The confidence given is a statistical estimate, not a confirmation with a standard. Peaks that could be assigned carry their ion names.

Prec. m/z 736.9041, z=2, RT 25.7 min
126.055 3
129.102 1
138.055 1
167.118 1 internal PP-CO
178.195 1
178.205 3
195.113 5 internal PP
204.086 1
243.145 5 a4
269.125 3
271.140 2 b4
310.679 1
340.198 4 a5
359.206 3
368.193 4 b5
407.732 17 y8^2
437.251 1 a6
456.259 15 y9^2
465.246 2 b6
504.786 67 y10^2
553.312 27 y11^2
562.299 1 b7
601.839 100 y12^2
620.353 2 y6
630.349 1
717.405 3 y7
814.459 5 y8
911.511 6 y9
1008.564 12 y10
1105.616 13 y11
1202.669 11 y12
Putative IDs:
  GGGVPPPPPPPPPPRG	90%
Mods: none; Formula: C69H105N19O17; Error: +0.0 ppm; Share of listed intensity explained: 94%; Backbone bonds with an ion: 7 of 15; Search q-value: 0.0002; Measured neutral mass: 1471.794 Da; Order taken from the database: G1-V4, P11-G16

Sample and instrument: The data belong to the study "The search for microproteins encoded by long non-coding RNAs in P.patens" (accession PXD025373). Organism: Physcomitrium patens. Conditions of this sample: material: gametophore; extract: endogenous peptides. These peptides were analyzed without prior protease digestion. How were the spectra acquired? On Q Exactive HF, using HCD.